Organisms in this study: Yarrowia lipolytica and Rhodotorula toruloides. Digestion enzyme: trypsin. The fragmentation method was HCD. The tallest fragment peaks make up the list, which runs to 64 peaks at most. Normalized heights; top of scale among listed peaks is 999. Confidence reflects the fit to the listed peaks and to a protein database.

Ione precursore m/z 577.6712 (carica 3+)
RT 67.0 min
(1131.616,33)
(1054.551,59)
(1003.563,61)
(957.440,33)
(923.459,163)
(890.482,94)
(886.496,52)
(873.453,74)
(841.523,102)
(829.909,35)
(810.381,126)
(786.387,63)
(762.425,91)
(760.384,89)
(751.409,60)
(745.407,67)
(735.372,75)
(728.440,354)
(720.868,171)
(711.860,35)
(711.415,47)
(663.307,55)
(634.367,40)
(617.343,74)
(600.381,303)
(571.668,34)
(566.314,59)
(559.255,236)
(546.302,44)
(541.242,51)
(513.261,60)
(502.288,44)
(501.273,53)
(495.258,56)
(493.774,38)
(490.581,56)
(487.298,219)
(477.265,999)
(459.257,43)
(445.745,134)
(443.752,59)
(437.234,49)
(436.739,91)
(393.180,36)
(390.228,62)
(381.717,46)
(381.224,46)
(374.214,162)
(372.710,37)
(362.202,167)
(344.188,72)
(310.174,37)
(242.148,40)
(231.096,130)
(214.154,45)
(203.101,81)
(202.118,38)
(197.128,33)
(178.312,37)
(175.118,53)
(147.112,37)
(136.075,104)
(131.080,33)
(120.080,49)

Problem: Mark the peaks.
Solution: y(6) = 728.440 | y(5) = 600.381 | y(4) = 487.298 | y(3) = 374.214 | b(8)++ = 445.745 | y(7) = 841.523 | b(8) = 890.482 | b(7) = 762.425 | b(8)-H2O++ = 436.739 | b(8)-NH3 = 873.453 | b(6)-NH3 = 617.343 | b(9) = 1003.563 | b(10)++ = 566.314 | y(1) = 175.118 | b(8)-NH3++ = 437.234 | y(6)-NH3 = 711.415 | b(7)++ = 381.717 | a(2) = 214.154 | b(9)++ = 502.288 | b(5)-NH3 = 546.302 | b(6) = 634.367 | b(2) = 242.148 | b(9)-NH3++ = 493.774 | b(7)-H2O++ = 372.710 | precursor-H2O+++ = 571.668 | b(10) = 1131.616

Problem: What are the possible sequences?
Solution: QIAHLAQQLQLLAQR
Conf.: 0.99
Competing matches: nothing close

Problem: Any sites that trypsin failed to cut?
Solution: No.

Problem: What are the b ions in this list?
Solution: b2, b6, b7, b8, b9 and b10.